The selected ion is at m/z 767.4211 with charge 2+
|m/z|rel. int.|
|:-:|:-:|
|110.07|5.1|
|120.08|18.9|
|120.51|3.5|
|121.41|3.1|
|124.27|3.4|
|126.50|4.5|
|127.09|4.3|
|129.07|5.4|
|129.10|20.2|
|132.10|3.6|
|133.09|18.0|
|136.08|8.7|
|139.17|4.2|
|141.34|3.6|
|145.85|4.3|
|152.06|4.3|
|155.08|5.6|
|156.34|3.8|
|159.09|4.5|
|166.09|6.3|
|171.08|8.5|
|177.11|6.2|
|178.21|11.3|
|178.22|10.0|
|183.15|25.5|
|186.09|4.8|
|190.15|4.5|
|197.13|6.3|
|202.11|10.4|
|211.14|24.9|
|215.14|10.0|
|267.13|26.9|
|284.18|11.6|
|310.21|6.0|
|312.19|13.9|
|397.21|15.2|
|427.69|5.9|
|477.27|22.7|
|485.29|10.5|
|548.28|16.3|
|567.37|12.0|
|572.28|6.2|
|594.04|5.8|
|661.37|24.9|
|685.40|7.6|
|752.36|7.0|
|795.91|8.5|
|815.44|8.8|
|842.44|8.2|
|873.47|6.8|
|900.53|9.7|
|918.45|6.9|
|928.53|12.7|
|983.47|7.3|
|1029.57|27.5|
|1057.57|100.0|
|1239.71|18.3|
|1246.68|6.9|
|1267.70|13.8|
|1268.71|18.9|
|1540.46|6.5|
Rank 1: RVYEIPGLEPITF (prob. 99%)
Modifications: none; Monoisotopic mass: 1532.8239 Da; Error: +2.5 ppm; Share of listed intensity explained: 52%; Cleavages seen: 7 of 12; From protein: Large ribosomal subunit protein mL37 (MRPL37, Q9BZE1); Location: 48-60; Taxon: Homo sapiens
Fragment annotation:
166.09  y1
267.13  y2
477.27  y4
873.47  y8
548.28  b4
661.37  b5
815.44  b7
928.53  b8
1057.57  b9
1267.70  b11
900.53  a8
1029.57  a9
1239.71  a11
312.19  PIT internal
397.21  EIPG internal
120.08  immonium F
136.08  immonium Y
1268.71  b11 iso1

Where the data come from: Biological source: Homo sapiens. The sample: extract: HLA-I bound peptides (immunoprecipitation). No protease digestion was performed before the peptides were measured. Instrument: Orbitrap Fusion Lumos, HCD.